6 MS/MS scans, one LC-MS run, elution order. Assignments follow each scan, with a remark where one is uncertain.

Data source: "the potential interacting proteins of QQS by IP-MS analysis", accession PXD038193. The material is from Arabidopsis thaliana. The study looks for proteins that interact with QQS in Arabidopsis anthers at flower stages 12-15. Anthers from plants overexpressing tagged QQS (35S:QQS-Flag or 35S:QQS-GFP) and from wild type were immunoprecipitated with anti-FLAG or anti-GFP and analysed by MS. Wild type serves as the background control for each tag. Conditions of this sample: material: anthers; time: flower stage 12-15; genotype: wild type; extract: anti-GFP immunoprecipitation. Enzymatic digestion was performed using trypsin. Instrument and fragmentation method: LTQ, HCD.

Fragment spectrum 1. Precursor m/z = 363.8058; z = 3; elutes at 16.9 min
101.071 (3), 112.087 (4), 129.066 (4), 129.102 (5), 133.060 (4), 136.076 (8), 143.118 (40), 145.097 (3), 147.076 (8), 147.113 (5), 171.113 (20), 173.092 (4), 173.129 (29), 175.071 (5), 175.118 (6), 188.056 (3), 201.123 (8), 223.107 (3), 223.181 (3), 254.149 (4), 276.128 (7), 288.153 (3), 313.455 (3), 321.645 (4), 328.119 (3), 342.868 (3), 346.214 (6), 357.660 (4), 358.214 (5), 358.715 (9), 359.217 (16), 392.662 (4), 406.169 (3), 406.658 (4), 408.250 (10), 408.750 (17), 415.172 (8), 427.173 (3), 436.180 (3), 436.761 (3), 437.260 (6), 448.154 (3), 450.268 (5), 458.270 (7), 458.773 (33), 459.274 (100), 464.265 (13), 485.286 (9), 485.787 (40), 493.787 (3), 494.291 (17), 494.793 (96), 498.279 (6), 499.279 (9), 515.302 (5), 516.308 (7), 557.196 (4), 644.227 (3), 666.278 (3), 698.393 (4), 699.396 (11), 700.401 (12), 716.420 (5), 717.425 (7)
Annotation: -
Best match: unassigned

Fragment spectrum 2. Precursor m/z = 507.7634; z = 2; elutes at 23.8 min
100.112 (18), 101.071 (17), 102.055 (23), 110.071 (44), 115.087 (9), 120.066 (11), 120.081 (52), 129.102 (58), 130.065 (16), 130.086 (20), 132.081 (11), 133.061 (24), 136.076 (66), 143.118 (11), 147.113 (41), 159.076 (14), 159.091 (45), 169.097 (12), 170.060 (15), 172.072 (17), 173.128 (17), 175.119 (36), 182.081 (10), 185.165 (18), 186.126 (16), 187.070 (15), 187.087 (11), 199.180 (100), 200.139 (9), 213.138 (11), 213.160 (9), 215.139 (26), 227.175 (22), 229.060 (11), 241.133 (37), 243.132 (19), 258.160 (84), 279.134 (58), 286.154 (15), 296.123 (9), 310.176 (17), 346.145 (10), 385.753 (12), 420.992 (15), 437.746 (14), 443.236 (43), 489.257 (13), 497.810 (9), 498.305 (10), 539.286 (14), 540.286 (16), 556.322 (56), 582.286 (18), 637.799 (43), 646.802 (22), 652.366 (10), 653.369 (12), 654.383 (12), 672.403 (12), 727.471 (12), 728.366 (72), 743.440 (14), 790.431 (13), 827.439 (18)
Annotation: -
Best match: no confident match

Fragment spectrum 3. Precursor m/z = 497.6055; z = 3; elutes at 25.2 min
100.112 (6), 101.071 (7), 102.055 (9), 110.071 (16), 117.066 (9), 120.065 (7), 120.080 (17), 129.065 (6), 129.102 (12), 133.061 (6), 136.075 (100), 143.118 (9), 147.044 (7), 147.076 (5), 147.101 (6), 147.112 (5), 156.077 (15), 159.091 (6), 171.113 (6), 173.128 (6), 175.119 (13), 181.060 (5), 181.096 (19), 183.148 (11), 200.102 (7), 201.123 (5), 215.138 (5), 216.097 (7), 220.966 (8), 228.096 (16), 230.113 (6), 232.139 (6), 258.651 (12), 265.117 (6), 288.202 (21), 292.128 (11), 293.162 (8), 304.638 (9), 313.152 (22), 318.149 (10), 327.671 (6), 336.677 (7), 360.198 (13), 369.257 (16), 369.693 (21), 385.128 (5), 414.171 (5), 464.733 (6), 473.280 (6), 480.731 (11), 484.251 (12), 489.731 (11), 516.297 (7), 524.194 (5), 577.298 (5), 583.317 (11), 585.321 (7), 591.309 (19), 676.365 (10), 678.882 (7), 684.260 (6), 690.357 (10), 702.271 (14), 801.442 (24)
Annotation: 175.119 (y1); 288.202 (y2); 591.309 (y5); 801.442 (y7); 369.257 (b3); 516.297 (b4); 258.651 (b4++); 690.357 (b6); 120.080 (b2-NH3++); 585.321 (b5-H2O); 293.162 (b5-H2O++); 336.677 (b6-H2O++)
Best match: RVIM(+15.99)SSPLSTDLR [75%]

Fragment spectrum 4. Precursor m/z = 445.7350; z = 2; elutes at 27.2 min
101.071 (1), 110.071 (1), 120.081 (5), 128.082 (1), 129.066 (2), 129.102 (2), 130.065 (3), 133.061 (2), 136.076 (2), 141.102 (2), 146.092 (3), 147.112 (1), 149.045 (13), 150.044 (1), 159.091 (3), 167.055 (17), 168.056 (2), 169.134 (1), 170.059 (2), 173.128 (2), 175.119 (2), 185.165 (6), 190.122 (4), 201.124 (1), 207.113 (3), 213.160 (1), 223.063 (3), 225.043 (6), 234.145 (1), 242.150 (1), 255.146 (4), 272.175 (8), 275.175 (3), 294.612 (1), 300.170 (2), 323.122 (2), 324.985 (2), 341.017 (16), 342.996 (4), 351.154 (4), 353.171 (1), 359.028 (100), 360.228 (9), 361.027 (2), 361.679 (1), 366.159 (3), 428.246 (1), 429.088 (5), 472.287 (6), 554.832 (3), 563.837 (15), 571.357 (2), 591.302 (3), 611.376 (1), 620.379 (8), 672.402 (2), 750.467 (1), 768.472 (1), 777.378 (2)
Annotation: 147.112 (y1); 234.145 (y2); 591.302 (y5); 777.378 (y6); 300.170 (b2); 129.102 (y1-H2O); 272.175 (a2); 159.091 (imm W)
Best match: IWDLESK [30%]

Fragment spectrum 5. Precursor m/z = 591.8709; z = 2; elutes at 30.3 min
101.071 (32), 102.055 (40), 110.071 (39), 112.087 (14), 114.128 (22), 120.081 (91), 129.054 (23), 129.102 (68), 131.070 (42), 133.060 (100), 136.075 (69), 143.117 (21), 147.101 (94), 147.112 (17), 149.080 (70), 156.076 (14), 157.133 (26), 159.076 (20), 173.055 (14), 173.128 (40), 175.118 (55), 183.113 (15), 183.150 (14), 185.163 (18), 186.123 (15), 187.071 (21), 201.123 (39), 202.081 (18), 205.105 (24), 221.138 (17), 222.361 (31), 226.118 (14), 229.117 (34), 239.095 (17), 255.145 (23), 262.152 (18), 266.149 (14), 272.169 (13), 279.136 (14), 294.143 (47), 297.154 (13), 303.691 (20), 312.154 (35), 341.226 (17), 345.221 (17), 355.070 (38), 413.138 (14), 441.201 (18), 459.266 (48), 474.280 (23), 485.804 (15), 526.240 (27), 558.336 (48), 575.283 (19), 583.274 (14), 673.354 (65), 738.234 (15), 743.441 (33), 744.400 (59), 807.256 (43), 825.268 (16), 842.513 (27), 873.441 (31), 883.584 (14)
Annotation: -
Best match: unknown

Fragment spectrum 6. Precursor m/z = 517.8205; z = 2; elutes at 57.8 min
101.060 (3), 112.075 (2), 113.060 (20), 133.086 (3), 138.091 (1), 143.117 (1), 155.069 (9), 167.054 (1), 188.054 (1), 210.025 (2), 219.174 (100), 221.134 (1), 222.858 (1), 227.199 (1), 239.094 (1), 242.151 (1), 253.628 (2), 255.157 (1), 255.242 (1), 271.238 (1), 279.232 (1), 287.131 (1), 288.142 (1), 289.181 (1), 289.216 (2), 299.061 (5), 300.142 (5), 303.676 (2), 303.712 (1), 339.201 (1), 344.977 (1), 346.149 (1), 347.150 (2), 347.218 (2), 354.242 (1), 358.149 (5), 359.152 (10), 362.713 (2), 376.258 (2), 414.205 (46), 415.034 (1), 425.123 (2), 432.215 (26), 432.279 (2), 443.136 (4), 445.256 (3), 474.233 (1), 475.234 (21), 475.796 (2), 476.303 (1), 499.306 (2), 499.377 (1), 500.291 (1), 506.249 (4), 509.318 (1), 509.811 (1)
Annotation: -
Best match: no peptide assigned